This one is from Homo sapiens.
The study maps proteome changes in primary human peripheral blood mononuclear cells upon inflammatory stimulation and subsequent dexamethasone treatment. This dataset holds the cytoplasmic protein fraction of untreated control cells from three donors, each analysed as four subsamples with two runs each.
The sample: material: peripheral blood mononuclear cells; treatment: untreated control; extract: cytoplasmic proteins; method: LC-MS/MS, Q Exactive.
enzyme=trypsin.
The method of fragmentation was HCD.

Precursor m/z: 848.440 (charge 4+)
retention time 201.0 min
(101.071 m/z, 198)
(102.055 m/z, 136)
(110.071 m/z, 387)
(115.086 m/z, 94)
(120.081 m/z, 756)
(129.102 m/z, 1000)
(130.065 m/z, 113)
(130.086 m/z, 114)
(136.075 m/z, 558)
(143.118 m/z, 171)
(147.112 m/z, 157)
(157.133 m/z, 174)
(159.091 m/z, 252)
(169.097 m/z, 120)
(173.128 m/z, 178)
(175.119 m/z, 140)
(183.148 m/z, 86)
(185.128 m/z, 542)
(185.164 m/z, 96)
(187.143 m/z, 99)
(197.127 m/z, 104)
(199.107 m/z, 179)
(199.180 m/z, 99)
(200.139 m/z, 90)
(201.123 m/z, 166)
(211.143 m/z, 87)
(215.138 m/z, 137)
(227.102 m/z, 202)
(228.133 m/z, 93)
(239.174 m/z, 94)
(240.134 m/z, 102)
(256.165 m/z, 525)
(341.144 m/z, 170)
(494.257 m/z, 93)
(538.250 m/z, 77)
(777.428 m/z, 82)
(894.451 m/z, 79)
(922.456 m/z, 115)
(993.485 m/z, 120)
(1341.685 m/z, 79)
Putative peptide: LAALPENPPAIDWAYYKANVAKAGLVDDFEK isolated at M+1
Chance of being right: 35%
Lower-ranked matches: LAALPENPPAIDWAYYKAN[Deamidated]VAKAGLVDDFEK, probability 15%; LAALPEN[Deamidated]PPAIDWAYYKANVAKAGLVDDFEK, probability 10%; anything else, probability 40%
Observed mass: 3389.731 Da (M+1 peak)
Annotation for the leading candidate:
ion	m/z
y1-H2O	129.102
imm(F)	120.081
imm(Y)	136.075
b2	185.128
b3	256.165
imm(W)	159.091
PE internal	227.102
PE-CO internal	199.107
a2	157.133
PEN internal	341.144
y1	147.112
imm(E)	102.055
PA internal	169.097
y9	993.485
y8	922.456
y1-NH3	130.086
PPAID internal	494.257
KA internal	200.139
LP internal	211.143
LP-CO internal	183.148
y24 3+	894.451
y4	538.250